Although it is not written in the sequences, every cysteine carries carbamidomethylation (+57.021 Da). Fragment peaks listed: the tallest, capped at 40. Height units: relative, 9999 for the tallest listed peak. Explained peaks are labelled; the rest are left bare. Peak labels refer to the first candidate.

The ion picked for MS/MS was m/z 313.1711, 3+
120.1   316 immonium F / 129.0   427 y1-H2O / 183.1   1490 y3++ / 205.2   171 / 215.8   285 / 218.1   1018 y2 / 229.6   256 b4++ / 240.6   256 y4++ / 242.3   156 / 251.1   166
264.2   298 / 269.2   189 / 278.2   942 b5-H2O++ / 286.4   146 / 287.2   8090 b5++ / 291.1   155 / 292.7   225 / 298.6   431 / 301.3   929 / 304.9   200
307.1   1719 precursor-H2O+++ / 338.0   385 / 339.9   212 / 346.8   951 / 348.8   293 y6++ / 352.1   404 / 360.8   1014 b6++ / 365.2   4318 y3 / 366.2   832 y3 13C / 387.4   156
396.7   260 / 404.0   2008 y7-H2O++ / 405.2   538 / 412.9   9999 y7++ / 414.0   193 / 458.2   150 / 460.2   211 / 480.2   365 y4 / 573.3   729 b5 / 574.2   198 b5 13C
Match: IKDTDFAK [secure, 99%]
Theoretical neutral mass: 936.4916 Da | Error: -0.2 ppm | Cleavages seen: 5 of 7 | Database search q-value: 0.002 | Observed mass: 936.491 Da

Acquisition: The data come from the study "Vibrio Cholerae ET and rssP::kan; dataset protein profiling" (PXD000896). Sample source (organism): Vibrio cholerae. The study asks how the rhomboid-like protease rhombosortase (RssP) affects the release of GlyGly-CTERM proteins such as the serine protease VesB by Vibrio cholerae. Culture supernatants of wild type and an rssP::kan insertion mutant grown in LB were pooled from three experiments, separated by SDS-PAGE into ten gel segments and compared by spectral counting. Enzymatic digestion was performed using trypsin. The spectra were recorded on LTQ Orbitrap Velos. Fragment tolerance: 0.5 m/z.